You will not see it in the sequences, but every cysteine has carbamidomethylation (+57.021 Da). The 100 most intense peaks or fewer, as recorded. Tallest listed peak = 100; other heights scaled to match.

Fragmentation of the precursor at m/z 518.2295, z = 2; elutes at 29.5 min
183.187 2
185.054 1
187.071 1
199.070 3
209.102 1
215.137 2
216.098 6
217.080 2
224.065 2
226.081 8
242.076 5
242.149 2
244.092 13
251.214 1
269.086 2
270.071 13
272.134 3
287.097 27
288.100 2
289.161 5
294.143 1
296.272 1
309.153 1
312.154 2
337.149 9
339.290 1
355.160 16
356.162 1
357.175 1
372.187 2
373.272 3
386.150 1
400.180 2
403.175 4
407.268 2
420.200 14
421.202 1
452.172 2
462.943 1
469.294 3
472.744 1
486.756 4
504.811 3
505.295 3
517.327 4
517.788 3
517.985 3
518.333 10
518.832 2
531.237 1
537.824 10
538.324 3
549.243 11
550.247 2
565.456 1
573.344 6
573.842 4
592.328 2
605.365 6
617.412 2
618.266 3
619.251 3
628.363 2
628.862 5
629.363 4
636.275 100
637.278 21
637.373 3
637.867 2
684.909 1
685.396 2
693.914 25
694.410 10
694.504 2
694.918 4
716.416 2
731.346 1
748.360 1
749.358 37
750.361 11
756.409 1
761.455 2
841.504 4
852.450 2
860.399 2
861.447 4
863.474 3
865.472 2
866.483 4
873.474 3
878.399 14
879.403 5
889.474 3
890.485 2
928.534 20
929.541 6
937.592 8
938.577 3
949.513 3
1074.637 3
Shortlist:
#1 [Carbamyl]-NEISEMNR	near certain
Modified residues: carbamylation on the N-terminus
Theoretical neutral mass: 1034.4451 Da
Explained intensity: 49%
Bonds covered: 6 of 7
Protein match: Keratin, type II cytoskeletal 7 (KRT7, P08729)
Residues: 306-313
Matched peaks:
ion	m/z
y2	289.161
y3	420.200
y4	549.243
y5	636.275
y6	749.358
y7	878.399
b2	287.097
b3	400.180
y2-17	272.134
y3-17	403.175
y4-18	531.237
y5-18	618.266
y5-17	619.251
y6-18	731.346
b2-18	269.086
b2-17	270.071
a3	372.187
SE-18 internal	199.070
SE internal	217.080
b2 M+1	288.100
y3 M+1	421.202
y4 M+1	550.247
y5 M+1	637.278
y6 M+1	750.361
y7 M+1	879.403

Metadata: Organism of origin: Homo sapiens. Sample details: strain: BT-474; material: cultured breast cancer cells; extract: full proteome, hydrophilic strong anion exchange fractionation; fraction: 9. Proteolytic enzyme: trypsin. For these spectra the fragmentation method was HCD.